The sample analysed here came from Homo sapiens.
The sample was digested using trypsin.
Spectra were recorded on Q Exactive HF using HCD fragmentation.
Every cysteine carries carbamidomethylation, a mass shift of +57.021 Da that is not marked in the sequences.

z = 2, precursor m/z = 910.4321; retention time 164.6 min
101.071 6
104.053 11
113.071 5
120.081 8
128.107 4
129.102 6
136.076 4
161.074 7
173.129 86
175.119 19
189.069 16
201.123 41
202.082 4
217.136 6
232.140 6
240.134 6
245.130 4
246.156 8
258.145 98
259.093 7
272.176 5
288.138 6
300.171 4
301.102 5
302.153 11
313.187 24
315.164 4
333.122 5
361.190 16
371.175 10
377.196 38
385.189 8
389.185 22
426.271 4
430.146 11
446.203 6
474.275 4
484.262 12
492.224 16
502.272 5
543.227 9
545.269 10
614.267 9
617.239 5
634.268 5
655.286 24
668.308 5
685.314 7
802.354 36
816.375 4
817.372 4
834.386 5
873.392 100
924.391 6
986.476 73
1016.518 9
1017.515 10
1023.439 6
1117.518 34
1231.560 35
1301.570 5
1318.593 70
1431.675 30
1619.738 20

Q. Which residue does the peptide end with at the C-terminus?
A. Residue: arginine (R).

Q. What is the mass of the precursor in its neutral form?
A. 1818.850 Da, which is the difference m/z − 1.00728 multiplied by 2.

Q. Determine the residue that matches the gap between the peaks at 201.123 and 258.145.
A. The interval measures 57.022 and matches glycine (G), residue mass 57.021.

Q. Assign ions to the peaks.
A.
* 175.119 = y1 +R
* 246.156 = y2 +A
* 377.196 = y3 +M
* 492.224 = y4 +D
* 655.286 = y5 +Y
* 802.354 = y6 +F
* 873.392 = y7 +A
* 986.476 = y8 +I
* 1117.518 = y9 +M
* 1231.560 = y10 +N
* 1318.593 = y11 +S
* 1431.675 = y12 +L
* 1619.738 = y14 +GM
* 201.123 = b2 +TV
* 258.145 = b3 +G
* 389.185 = b4 +M
* 502.272 = b5 +L
* 834.386 = b8 +SNM
* 1301.570 = y11-NH3
* 240.134 = b3-H2O
* 371.175 = b4-H2O
* 484.262 = b5-H2O
* 816.375 = b8-H2O
* 173.129 = a2
* 361.190 = a4
* 474.275 = a5
* 161.074 = internal GM-CO
* 189.069 = internal GM
* 202.082 = internal SN
* 217.136 = internal ML-CO
* 245.130 = internal ML
* 288.138 = internal VGM
* 302.153 = internal GML
* 315.164 = internal LSN
* 333.122 = internal SNM
* 104.053 = immonium M
* 120.081 = immonium F
* 136.076 = immonium Y
* 817.372 = b8-H2O 13C

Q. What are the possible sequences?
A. TVGMLSNMIAFYDMAR
Assignment confidence: 0.99